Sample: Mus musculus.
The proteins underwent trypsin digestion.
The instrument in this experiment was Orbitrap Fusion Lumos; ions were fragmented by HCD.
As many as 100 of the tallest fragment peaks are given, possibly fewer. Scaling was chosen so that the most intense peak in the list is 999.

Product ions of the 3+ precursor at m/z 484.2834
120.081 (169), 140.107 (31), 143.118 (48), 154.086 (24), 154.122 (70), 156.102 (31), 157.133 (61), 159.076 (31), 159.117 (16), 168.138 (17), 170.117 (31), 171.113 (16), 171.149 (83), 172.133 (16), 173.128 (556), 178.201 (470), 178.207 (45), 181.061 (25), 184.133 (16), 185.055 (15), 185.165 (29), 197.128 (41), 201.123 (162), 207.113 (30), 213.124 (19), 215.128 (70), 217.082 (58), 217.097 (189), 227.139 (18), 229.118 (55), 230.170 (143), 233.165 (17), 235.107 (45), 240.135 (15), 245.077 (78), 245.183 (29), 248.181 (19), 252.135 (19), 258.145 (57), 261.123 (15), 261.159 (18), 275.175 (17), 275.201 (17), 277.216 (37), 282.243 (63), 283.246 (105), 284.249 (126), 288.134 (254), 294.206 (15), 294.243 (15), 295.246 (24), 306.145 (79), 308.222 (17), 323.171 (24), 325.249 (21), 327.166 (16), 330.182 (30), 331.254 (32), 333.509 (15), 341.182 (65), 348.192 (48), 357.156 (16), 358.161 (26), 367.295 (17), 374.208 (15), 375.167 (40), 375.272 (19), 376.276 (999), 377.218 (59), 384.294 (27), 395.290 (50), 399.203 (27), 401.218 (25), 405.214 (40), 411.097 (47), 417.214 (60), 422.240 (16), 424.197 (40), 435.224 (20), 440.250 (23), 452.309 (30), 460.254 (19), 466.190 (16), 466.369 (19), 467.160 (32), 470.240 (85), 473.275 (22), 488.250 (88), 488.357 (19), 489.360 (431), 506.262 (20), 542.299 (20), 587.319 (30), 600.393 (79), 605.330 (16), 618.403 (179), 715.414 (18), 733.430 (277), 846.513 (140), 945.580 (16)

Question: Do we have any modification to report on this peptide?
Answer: Yes. Modification entry: a TMT 6/10/11-plex tag on K11.

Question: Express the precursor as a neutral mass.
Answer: The neutral mass is 1449.828 Da, from (m/z − 1.00728) × 3.

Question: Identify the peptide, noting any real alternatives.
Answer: SIFSAVLDELK(tmt) (prob. 99%)

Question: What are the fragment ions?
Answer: 376.276 is y1 +K(tmt); 489.360 is y2 +L; 245.183 is y2^2; 618.403 is y3 +E; 733.430 is y4 +D; 846.513 is y5 +L; 945.580 is y6 +V; 201.123 is b2 +SI; 348.192 is b3 +F; 435.224 is b4 +S; 506.262 is b5 +A; 605.330 is b6 +V; 600.393 is y3-H2O; 715.414 is y4-H2O; 330.182 is b3-H2O; 417.214 is b4-H2O; 488.250 is b5-H2O; 587.319 is b6-H2O; 173.128 is a2; 143.118 is int AV-CO; 159.076 is int SA; 171.113 is int AV; 207.113 is int FS-CO; 217.082 is int DE-CO; 217.097 is int FS-H2O; 229.118 is int LD; 233.165 is int IF-CO; 235.107 is int FS; 240.135 is int SAV-H2O; 245.077 is int DE; 258.145 is int SAV; 261.159 is int IF; 288.134 is int FSA-H2O; 306.145 is int FSA; 358.161 is int LDE; 405.214 is int FSAV; 120.081 is immonium F; 230.170 is tag ion

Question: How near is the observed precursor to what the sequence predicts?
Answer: Theory gives m/z 484.2833; the error is then +0.1 ppm.

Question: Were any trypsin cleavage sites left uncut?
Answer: No missed cleavages.

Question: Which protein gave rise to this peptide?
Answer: Carbamoyl-phosphate synthase [ammonia], mitochondrial (Cps1, Q8C196), residues 1090 to 1100.

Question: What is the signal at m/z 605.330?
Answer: The ion at m/z 605.330 is b6, corresponding to the first 6 residues (SIFSAV), charge 1+.